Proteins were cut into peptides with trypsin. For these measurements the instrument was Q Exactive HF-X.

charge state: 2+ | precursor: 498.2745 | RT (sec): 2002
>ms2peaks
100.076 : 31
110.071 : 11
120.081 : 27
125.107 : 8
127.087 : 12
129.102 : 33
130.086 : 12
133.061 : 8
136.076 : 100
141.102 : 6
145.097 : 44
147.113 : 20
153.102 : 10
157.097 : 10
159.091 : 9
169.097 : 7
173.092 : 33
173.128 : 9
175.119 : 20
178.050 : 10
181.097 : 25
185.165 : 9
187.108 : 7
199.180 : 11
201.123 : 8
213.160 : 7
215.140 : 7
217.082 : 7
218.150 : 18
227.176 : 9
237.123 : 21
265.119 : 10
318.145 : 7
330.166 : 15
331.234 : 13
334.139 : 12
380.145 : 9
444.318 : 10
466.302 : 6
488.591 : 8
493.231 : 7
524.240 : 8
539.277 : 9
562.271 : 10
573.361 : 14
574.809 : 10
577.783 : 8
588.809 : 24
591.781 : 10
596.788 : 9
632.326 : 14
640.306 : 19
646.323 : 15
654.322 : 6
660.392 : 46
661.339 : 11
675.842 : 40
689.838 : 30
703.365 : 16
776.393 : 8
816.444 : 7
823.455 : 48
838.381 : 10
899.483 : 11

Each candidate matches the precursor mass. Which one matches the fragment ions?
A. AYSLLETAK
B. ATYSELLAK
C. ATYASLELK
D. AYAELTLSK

Candidate B, ATYSELLAK. Matched b and y ions per candidate: 2 for A, 8 for B, 4 for C and 1 for D.

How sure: 0.99
Explained peaks:
129.102,y1-H2O
130.086,y1-NH3
136.076,immonium Y
145.097,a2
147.113,y1
173.092,b2
201.123,y2-NH3
218.150,y2
318.145,b3-H2O
330.166,SEL internal
331.234,y3
380.145,YSE internal
444.318,y4
493.231,YSEL internal
573.361,y5
660.392,y6
823.455,y7